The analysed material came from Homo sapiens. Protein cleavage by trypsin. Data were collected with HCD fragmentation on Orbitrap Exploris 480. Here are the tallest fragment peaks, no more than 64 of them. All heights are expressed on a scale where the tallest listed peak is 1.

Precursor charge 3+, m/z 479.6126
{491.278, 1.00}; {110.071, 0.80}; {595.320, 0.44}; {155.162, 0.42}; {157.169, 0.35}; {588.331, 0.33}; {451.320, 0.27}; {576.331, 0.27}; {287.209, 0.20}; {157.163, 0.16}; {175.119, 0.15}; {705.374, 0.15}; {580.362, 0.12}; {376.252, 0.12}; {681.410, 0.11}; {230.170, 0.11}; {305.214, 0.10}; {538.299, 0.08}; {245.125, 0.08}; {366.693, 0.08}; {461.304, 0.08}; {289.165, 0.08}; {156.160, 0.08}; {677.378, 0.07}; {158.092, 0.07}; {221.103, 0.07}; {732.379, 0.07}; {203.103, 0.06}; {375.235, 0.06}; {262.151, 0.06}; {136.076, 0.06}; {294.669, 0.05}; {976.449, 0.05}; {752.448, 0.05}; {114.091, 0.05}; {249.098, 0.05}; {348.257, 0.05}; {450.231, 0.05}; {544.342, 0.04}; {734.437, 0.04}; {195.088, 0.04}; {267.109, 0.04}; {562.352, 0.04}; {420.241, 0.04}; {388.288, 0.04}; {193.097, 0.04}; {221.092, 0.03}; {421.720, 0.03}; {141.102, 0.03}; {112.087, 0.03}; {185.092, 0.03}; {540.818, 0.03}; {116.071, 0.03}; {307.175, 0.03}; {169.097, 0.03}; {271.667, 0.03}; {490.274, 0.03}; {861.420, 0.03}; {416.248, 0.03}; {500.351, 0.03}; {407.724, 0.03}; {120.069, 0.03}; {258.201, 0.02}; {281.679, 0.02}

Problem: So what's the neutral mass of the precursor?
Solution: Mass (neutral) 1435.816 Da, computed as (m/z − 1.00728) × 3.

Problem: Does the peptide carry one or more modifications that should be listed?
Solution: Yes. Modification entry: a TMTpro tag on the N-terminus and a TMTpro tag on K8.

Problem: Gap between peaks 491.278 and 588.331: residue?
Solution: The gap amounts to 97.053; the matching residue is proline (P) at residue mass 97.053.

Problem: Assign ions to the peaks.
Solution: 451.320: y1 +K[TMTpro] | 580.362: y2 +E | 681.410: y3 +T | 752.448: y4 +A | 376.252: b1 +[TMTpro]-A | 491.278: b2 +D | 588.331: b3 +P | 562.352: y2-H2O | 281.679: y2-H2O++ | 734.437: y4-H2O | 416.248: y5-H2O++ | 348.257: a1 | 305.214: tag ion

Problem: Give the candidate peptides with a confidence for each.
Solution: [TMTpro]-ADPPATEK[TMTpro], 99%

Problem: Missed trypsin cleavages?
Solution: No.

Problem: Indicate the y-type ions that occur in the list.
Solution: y1, y2, y3 and y4.